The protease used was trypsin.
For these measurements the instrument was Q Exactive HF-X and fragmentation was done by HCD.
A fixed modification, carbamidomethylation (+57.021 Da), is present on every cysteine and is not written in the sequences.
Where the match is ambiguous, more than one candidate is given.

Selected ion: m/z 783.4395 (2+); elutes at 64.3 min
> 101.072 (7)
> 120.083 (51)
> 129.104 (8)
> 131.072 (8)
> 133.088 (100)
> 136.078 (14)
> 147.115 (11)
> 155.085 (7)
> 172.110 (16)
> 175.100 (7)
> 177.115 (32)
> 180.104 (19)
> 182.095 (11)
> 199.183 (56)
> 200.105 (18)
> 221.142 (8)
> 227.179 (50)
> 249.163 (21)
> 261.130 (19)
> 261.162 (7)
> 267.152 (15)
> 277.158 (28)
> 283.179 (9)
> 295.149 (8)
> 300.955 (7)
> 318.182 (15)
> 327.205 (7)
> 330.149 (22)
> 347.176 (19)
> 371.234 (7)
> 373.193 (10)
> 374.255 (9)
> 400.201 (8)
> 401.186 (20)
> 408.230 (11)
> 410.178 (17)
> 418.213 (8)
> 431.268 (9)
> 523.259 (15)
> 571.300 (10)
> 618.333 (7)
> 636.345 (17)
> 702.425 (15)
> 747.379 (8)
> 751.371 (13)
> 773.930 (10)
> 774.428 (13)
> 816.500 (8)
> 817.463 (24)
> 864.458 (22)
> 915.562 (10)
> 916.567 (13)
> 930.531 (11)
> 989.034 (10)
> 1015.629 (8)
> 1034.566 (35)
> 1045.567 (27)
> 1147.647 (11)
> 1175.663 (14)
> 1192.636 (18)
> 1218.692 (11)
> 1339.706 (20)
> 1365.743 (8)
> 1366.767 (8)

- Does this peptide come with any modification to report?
  Negative.

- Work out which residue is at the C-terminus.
  Lysine [K].

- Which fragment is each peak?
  {"120.083": "imm(F)", "129.104": "y(1)-H2O", "147.115": "y(1)", "199.183": "a(2)", "227.179": "b(2)", "318.182": "y(3)", "410.178": "FFD internal", "431.268": "y(4)", "618.333": "b(5)-H2O", "636.345": "b(5)", "702.425": "y(7)", "864.458": "b(7)", "930.531": "y(9)", "1045.567": "y(10)", "1192.636": "y(11)", "1339.706": "y(12)"}

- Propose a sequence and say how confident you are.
  IIFFDIDGTLLNGK, probability 90%
Apparently also in the isolation window: QAFALGILDIDNFK [z=2] - b(2) 200.105, b(3) 347.176, y(3) 408.230, b(4) 418.213, y(4) 523.259, y(6) 751.371, y(9) 1034.566, y(10) 1147.647, y(11) 1218.692